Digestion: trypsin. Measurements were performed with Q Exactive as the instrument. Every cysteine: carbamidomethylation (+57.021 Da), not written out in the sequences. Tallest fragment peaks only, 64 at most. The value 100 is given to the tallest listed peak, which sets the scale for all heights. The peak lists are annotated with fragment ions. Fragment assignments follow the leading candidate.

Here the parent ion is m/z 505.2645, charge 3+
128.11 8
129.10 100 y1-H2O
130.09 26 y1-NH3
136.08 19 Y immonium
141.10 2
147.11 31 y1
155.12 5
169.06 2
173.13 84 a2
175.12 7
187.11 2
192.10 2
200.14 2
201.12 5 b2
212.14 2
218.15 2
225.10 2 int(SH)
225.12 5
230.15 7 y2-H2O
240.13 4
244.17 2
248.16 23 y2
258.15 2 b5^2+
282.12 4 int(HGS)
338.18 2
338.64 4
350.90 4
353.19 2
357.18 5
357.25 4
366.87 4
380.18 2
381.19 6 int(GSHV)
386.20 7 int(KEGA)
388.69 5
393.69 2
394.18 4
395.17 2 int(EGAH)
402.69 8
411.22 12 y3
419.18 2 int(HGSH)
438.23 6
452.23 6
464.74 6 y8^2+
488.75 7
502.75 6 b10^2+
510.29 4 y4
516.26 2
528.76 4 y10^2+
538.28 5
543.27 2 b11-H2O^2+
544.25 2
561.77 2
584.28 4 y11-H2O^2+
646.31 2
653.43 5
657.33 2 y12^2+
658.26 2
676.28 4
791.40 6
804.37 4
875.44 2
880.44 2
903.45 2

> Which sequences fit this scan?
* SIKEGAHGSHVYTK, 0.99

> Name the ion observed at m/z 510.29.
The peak at m/z 510.29 is assigned to y4, which represents the last 4 residues (VYTK), charge 1+.

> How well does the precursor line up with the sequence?
That is an error of +2.1 ppm, since the calculated m/z is 505.2634.

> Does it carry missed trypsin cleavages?
1, namely after K3.

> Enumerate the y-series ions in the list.
y1, y2, y3, y4, y8, y10 and y12.